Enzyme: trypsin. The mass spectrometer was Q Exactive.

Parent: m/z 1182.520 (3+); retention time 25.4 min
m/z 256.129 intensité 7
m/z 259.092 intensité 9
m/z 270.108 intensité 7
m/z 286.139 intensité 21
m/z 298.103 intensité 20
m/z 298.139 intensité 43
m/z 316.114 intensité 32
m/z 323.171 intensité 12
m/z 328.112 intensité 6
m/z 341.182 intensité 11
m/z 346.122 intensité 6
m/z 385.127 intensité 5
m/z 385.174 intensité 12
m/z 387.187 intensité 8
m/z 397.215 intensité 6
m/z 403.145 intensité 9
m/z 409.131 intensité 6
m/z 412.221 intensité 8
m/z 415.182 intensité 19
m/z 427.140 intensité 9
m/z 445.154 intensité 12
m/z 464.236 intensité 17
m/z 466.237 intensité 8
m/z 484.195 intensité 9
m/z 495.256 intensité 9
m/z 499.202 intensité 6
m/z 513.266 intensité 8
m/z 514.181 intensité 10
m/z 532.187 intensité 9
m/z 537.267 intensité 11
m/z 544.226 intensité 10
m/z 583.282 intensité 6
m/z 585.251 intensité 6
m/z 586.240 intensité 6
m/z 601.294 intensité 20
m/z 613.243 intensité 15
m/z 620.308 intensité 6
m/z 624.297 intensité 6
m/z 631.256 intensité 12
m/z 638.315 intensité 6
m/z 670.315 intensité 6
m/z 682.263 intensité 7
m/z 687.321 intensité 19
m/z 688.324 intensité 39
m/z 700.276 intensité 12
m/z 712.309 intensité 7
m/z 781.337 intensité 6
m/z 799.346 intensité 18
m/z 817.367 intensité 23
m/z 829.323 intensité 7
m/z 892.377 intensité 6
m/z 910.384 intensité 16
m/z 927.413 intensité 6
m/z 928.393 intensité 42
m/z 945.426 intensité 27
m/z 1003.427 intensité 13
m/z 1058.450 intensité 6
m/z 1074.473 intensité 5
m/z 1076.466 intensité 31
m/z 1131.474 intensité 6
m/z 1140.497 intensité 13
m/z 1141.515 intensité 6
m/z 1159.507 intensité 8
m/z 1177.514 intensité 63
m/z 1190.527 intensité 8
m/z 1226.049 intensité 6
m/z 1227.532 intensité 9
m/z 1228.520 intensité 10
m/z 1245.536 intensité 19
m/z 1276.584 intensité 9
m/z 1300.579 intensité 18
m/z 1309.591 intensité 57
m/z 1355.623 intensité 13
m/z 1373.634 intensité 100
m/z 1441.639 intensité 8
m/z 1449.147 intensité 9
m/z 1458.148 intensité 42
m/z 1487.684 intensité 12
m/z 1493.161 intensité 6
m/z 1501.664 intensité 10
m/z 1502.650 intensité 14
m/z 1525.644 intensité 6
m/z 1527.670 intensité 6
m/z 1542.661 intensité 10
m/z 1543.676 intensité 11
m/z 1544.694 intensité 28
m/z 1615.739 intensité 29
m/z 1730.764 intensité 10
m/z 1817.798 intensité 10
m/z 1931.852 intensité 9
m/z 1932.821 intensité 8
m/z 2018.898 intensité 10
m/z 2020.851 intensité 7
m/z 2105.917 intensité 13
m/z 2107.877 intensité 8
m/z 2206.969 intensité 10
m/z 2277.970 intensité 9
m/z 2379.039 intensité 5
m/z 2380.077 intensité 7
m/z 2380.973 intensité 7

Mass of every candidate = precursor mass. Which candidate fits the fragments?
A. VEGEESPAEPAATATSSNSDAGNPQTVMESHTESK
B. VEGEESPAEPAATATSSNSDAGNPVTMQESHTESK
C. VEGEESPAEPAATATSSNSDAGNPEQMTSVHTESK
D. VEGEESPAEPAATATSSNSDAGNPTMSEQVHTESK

Option B.

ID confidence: 99%
Peak identities: 1373.634 y12; 1177.514 y10; 1309.591 y26++; 298.139 int. PAE; 928.393 b9; 1458.148 y29++; 688.324 y6; 316.114 int. EGE; 1076.466 y9; 1615.739 y15; 1544.694 y14; 945.426 y8; 817.367 y7; 286.139 b3; 298.103 int. EGE-H2O; 601.294 y5; 687.321 y12++; 415.182 b4; 1300.579 y26-H2O++; 799.346 b8; 464.236 y4; 910.384 b9-H2O; 613.243 b6-H2O; 1355.623 y12-H2O; 2105.917 y20; 631.256 b6; 1487.684 y13; 385.174 int. ESPA; 445.154 int. EGEE; 341.182 int. PAAT; 537.267 int. PAEPAA; 1730.764 y16; 1501.664 y30++; 2206.969 y21; 1817.798 y17; 544.226 b5; 259.092 int. EE; 403.145 int. GEES; 1449.147 y29-H2O++; 2277.970 y22; 1276.584 y11; 1931.852 y18; 387.187 a4; 513.266 int. PAATAT; 412.221 int. NPVT; 1159.507 y10-H2O; 256.129 int. SPA; 583.282 y5-H2O; 1527.670 b16; 670.315 y6-H2O; 1493.161 y30-NH3++; 328.112 int. EES-H2O; 1058.450 y9-H2O; 781.337 b8-H2O; 927.413 y8-H2O; 346.122 int. EES; 2379.039 y23